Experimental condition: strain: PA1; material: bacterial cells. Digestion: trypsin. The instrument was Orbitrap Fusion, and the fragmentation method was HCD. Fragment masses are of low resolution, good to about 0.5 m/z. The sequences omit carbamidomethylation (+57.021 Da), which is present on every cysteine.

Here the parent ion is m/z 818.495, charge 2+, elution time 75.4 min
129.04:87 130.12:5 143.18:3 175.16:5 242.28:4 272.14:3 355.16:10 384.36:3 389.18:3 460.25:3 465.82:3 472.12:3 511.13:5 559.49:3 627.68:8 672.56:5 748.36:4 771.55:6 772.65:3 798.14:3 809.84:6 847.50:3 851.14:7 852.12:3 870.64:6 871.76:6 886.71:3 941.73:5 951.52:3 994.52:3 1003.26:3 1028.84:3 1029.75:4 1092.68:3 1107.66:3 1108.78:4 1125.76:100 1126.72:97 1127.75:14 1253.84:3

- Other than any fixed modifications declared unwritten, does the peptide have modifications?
  Yes, the peptide is modified: cyclisation to pyroglutamate on the N-terminus.

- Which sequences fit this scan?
  [Gln->pyro-Glu]-QTGLKPSAVVIVATIR (99%)

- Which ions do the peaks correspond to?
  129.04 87 n/a
130.12 5 n/a
143.18 3 n/a
175.16 5 y1
242.28 4 a3
272.14 3 n/a
355.16 10 a4
384.36 3 n/a
389.18 3 y3
460.25 3 y4
465.82 3 n/a
472.12 3 n/a
511.13 5 n/a
559.49 3 y5
627.68 8 y12++
672.56 5 y6
748.36 4 b8-H2O
771.55 6 y7
772.65 3 y7 iso1
798.14 3 n/a
809.84 6 n/a
847.50 3 b9-H2O
851.14 7 n/a
852.12 3 n/a
870.64 6 y8
871.76 6 n/a
886.71 3 n/a
941.73 5 y9
951.52 3 n/a
994.52 3 n/a
1003.26 3 n/a
1028.84 3 y10
1029.75 4 n/a
1092.68 3 n/a
1107.66 3 y11-H2O
1108.78 4 y11-NH3
1125.76 100 y11
1126.72 97 n/a
1127.75 14 n/a
1253.84 3 y12

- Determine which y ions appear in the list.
  y1, y3, y4, y5, y6, y7, y8, y9, y10, y11 and y12.

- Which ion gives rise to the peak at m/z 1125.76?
  The annotation at m/z 1125.76 is y11, which stands for the last 11 residues (PSAVVIVATIR), charge 1+.